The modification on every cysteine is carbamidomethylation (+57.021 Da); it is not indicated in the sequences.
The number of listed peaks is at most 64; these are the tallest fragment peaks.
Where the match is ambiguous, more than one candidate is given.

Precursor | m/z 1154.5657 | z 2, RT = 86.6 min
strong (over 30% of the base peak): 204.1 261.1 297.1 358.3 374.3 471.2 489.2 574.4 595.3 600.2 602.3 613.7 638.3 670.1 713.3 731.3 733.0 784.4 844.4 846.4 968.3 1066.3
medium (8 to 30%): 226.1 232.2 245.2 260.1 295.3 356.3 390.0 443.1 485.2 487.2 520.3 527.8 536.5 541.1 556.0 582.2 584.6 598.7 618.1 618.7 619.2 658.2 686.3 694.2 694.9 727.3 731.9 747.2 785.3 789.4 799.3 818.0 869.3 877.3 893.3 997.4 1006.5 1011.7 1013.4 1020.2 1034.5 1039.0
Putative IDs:
* MELDLELPAGASPAEGGGPGGGGLR [99%]
Modifications: none | Chemical formula: C97H158N28O35S | Calculated monoisotopic mass: 2307.1165 Da | Precursor mass error: +0.1 ppm | Cleavages seen: 8 of 24 | Measured neutral mass: 2307.117 Da | Order not shown by the fragments: M1-E2, P8-E15, G17-R25
Fragment matches:
y9	727.3
y10	784.4
y18 2+	733.0
y19 2+	789.4
y22 2+	968.3
b2	261.1
b3	374.3
b4	489.2
b5	602.3
b6	731.3
b7	844.4
y7-H2O	595.3
b3-H2O	356.3
b4-H2O	471.2
b6-H2O	713.3
y10 isotope	785.3

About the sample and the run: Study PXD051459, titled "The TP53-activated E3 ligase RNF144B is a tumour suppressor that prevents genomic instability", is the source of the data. The origin of the sample is Mus musculus. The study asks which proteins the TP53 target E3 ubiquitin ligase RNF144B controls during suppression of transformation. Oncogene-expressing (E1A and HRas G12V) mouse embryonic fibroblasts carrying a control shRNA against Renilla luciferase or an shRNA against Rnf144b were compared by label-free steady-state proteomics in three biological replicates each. Conditions of this sample: material: oncogene-expressing (E1A, HRas G12V) mouse embryonic fibroblasts; genotype: Rnf144b knockdown (shRNA); medium: DMEM with 10% FBS. Peptides were produced with trypsin as the protease. Instrument: Orbitrap Eclipse (fragmentation by HCD). The fragment scans are low resolution (about ±0.5 m/z).